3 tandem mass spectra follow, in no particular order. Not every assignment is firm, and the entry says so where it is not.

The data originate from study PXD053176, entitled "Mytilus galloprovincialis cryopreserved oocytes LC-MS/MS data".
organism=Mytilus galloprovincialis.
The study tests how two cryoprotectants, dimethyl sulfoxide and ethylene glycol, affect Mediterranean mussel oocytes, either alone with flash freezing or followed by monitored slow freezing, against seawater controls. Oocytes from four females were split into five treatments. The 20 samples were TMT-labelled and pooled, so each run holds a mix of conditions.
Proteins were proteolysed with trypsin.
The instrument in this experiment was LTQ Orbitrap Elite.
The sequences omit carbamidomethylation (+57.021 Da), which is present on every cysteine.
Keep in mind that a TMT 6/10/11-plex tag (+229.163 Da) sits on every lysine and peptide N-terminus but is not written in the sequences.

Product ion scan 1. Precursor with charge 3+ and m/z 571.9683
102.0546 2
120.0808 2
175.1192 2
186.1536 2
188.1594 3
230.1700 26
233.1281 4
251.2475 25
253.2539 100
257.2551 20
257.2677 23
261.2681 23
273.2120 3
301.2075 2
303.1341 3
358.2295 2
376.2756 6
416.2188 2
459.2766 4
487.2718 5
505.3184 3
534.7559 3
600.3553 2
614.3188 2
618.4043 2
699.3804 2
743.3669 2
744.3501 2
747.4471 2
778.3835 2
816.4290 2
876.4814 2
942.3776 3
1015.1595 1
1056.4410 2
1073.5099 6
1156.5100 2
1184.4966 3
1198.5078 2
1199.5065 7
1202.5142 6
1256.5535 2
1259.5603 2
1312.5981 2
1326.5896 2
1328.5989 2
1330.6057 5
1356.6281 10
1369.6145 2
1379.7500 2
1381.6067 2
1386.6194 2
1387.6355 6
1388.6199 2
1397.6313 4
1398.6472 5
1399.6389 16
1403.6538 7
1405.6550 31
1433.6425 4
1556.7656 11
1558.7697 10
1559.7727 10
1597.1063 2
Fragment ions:
- 376.2756: y1 +K
- 505.3184: y2 +E
- 618.4043: y3 +I
- 747.4471: y4 +E
- 614.3188: y8 2+
- 301.2075: b1 +A
- 358.2295: b2 +G
- 487.2718: b3 +E
- 600.3553: b4 +L
- 816.4290: b6 +SE
- 273.2120: a1
- 459.2766: a3
- 102.0546: Imm-E
- 230.1700: cleaved tag
Best hit: AGELSEEEIEK and a sodium ion in place of a proton (+21.982 Da), position not fixed by the fragments
P(correct): 40%
Other candidates: another sequence or form - 60%

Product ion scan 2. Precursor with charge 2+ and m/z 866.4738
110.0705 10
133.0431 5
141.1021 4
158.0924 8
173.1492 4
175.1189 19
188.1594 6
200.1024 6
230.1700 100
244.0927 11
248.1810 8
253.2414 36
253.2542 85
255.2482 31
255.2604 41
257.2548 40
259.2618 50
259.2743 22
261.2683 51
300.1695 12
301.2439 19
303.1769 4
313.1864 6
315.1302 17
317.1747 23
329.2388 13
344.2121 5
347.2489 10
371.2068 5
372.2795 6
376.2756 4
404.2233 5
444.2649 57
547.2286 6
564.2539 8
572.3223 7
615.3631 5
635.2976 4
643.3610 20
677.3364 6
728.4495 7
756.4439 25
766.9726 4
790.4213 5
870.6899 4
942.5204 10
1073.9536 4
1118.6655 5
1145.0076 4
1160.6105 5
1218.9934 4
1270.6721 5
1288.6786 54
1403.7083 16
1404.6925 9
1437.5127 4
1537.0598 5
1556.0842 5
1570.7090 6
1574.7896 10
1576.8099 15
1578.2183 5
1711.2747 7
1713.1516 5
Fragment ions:
- 175.1189: y1 +R
- 303.1769: y3 +GA
- 404.2233: y4 +T
- 564.2539: y5 +C
- 677.3364: y6 +L
- 790.4213: y7 +L
- 1160.6105: y10 +AIW
- 1288.6786: y11 +Q
- 1403.7083: y12 +N(deam)
- 329.2388: b1 +V
- 444.2649: b2 +N(deam)
- 572.3223: b3 +Q
- 643.3610: b4 +A
- 756.4439: b5 +I
- 942.5204: b6 +W
- 158.0924: y1-NH3
- 547.2286: y5-NH3
- 1270.6721: y11-H2O
- 301.2439: a1
- 615.3631: a4
- 728.4495: a5
- 313.1864: int QAI
- 315.1302: int N(deam)QA
- 371.2068: int AIW
- 133.0431: Imm-C(cam)
- 230.1700: cleaved tag
Best hit: VN(deam)QAIWLLCTGAR
P(correct): 99%
Monoisotopic mass: 1730.9341 Da
Precursor mass error: -0.6 ppm
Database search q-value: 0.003

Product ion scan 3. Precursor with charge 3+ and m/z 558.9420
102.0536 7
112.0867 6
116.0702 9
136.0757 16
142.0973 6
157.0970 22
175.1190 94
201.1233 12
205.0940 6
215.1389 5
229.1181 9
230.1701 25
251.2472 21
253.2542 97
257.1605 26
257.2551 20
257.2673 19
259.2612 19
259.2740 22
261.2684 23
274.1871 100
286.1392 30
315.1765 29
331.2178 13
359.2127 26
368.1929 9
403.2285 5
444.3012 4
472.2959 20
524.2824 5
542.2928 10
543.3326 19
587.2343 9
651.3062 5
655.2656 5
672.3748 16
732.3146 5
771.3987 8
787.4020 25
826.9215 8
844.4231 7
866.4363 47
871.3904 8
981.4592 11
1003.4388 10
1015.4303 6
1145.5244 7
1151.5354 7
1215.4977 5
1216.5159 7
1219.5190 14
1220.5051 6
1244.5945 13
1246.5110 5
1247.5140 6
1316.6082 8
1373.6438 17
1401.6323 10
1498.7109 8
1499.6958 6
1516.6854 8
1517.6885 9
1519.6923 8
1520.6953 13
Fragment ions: no assignments
Best hit: no reliable match